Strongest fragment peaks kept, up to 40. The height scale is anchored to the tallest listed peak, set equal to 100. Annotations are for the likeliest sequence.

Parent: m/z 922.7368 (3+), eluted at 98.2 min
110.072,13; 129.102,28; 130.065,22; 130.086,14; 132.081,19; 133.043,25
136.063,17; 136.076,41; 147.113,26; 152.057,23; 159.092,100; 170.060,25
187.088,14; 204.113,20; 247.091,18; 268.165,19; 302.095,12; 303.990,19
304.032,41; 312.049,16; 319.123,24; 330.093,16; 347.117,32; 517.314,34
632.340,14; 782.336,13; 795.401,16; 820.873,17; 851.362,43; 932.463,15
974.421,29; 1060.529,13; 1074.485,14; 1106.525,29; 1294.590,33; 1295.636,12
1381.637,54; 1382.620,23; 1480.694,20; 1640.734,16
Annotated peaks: 147.113 y_1 +K; 517.314 y_4 +WAI; 632.340 y_5 +D; 795.401 y_6 +Y; 932.463 y_7 +H; 1106.525 y_9 +SS; 1294.590 y_11 +ST; 1381.637 y_12 +S; 1480.694 y_13 +V; 1640.734 y_14 +C[Carbamidomethyl]; 820.873 y_14^2; 974.421 y_17^2 +GSY; 1074.485 y_19^2 +SL; 347.117 b_2 +WC[Carbamidomethyl]; 129.102 y_1-H2O; 130.086 y_1-NH3; 319.123 a_2; 110.072 imm. H; 133.043 imm. C(cam); 136.076 imm. Y; 159.092 imm. W
Ranked matches: {"WC[Carbamidomethyl]GNTSLGSYC[Carbamidomethyl]VSSTSSHYDWAIK": 0.99}
Monoisotopic mass: 2765.1850 Da | Precursor error: +1.3 ppm | Share of listed intensity explained: 61% | Cleavages seen: 13 of 23 | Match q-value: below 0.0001 | Taxon: Helicobacter cinaedi

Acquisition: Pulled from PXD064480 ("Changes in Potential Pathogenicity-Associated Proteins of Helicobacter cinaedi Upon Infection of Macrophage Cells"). Source organism: Helicobacter cinaedi CCUG 18818 = ATCC BAA-847. The proteins underwent trypsin digestion. The measurements were made on Q Exactive HF.